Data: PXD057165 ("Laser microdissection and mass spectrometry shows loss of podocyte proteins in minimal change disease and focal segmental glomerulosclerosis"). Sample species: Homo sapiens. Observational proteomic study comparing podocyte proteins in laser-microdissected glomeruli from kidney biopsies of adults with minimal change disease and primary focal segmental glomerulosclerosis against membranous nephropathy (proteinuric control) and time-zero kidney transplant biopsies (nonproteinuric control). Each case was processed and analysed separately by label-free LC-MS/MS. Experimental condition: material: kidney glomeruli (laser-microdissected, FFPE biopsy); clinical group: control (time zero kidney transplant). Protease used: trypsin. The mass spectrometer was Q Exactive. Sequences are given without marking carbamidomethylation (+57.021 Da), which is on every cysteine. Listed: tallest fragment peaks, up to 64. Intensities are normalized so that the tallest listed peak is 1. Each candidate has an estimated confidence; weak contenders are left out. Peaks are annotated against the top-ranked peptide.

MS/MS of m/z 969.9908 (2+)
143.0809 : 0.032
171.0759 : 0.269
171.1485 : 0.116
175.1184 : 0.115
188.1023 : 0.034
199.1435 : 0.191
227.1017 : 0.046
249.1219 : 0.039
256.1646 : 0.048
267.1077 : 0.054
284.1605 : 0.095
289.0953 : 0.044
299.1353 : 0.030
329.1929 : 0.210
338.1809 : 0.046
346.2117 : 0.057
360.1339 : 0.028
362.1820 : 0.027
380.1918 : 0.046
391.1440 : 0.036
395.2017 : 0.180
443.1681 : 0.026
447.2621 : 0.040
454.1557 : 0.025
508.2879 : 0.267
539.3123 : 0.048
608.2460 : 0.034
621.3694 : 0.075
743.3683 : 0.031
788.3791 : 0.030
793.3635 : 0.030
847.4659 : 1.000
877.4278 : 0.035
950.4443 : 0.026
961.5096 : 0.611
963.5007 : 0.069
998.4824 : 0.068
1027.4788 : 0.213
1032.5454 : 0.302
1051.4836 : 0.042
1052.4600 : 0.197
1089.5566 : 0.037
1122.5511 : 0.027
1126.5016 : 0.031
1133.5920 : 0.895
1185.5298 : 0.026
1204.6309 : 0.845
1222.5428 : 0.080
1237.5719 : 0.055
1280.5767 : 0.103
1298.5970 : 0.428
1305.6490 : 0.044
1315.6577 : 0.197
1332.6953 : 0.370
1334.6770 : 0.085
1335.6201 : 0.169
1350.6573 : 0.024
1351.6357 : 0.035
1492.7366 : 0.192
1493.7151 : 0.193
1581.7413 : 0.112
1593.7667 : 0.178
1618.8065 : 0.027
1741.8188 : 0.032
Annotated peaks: 175.1184: y1 | 338.1809: y2 | 395.2017: y3 | 508.2879: y4 | 621.3694: y5 | 847.4659: y7 | 961.5096: y8 | 1032.5454: y9 | 1133.5920: y10 | 1204.6309: y11 | 1332.6953: y12 | 1593.7667: y14 | 199.1435: b2 | 346.2117: b3 | 447.2621: b4 | 1315.6577: y12-NH3 | 788.3791: b7-H2O | 171.1485: a2 | 227.1017: int. PE | 249.1219: int. FT | 289.0953: int. CQ | 360.1339: int. CQA
Likeliest peptide: VVFTCQATANPEILGYR - high, 99%
Modifications: only the fixed ones; Formula: C86H135N23O26S; Theoretical neutral mass: 1937.9669 Da; Precursor mass error: +0.1 ppm; Intensity explained: 62%; Cleavages seen: 14 of 16; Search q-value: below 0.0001; Protein: Kin of IRRE-like protein 1 (KIRREL1, Q96J84); Position in protein: 240-256; Protein's organism: Homo sapiens; Order taken from the database: P11-E12